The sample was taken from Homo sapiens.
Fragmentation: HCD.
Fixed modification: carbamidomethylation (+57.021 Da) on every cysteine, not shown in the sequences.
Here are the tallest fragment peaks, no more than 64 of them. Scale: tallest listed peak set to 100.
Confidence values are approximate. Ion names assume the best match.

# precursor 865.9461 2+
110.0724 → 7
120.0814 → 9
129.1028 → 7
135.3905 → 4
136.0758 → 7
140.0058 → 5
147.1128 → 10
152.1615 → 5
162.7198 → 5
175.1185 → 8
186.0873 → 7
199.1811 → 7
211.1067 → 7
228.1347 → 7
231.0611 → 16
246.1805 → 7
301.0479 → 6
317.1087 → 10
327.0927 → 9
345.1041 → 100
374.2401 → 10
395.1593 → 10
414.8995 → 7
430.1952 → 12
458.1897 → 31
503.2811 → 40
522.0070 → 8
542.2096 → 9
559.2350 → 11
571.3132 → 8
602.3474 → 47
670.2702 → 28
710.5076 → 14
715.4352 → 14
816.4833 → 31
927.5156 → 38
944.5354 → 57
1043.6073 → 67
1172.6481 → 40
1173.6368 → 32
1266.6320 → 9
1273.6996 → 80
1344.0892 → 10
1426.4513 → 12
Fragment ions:
129.1028  y1-18
147.1128  y1
228.1347  internal-NL
231.0611  b2
246.1805  y2
317.1087  a3
327.0927  b3-18
345.1041  b3
374.2401  y3
430.1952  a4
458.1897  b4
503.2811  y4
542.2096  b5-17
559.2350  b5
602.3474  y5
670.2702  b6-18
715.4352  y6
816.4833  y7
927.5156  y8-17
944.5354  y8
1043.6073  y9
1172.6481  y10
1273.6996  y11
Call: DDNLTEVQTIVEQVK
Probability correct: 99%
Runners-up: none in contention
Molecular formula: C73H123N19O29
Calculated monoisotopic mass: 1729.8734 Da
Precursor mass error: +2.4 ppm
From protein: Glucokinase regulatory protein (GCKR, Q14397)
Position in protein: 413-427
Organism: Homo sapiens
Measured neutral mass: 1729.878 Da